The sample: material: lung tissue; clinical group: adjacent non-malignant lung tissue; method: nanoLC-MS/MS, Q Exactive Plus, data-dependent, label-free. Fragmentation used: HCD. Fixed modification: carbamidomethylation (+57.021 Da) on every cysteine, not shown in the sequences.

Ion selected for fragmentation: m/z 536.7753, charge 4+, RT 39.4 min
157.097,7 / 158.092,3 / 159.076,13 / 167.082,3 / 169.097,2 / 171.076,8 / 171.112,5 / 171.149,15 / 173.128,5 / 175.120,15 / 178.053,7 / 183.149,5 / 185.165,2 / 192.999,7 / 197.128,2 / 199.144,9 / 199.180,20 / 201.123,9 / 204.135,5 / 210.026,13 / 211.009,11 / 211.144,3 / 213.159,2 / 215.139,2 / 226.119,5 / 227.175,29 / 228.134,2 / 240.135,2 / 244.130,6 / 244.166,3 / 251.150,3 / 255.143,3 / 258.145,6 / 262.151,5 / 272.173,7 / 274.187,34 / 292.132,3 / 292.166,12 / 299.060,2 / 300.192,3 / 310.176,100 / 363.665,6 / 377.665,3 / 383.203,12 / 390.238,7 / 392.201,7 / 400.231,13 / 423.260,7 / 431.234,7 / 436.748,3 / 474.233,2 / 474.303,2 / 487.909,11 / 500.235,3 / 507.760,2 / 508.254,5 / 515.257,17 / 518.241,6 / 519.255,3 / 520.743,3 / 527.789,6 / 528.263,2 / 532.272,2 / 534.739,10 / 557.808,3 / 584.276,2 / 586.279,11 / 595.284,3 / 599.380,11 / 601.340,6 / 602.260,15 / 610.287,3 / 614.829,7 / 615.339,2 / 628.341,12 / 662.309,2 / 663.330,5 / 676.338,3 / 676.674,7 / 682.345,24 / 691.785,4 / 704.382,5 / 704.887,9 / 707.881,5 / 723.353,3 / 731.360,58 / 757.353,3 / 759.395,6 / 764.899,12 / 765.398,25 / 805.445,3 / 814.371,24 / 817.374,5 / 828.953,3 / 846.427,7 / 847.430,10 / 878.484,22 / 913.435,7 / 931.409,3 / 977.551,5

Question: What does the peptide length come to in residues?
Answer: 19 residues in total.

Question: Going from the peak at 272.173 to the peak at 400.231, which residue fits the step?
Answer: Gap: 128.058 | Match: glutamine (Q) | Residue mass: 128.059

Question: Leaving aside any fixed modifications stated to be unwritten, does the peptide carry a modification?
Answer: No, there is none to report.

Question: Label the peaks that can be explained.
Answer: 175.120 = y1+ | 272.173 = y2+ | 400.231 = y3+ | 515.257 = y4+ | 628.341 = y5+ | 765.398 = y6+ | 383.203 = y6++ | 878.484 = y7+ | 977.551 = y8+ | 557.808 = y9++ | 614.829 = y10++ | 707.881 = y12++ | 764.899 = y13++ | 828.953 = y14++ | 663.330 = y17+++ | 682.345 = y18+++ | 157.097 = b2+ | 258.145 = b3+ | 817.374 = b8+ | 584.276 = b11++ | 158.092 = y1-NH3+ | 255.143 = y2-NH3+ | 431.234 = y7-NH3++ | 240.135 = b3-H2O+ | 532.272 = parent-H2O++++

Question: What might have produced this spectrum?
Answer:
1) VGTDDKNSVNHVIHIDQPR [99%]

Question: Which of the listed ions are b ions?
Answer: b2, b3, b8 and b11.

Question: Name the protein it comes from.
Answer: Neprilysin (MME, P08473), residues 205 to 223.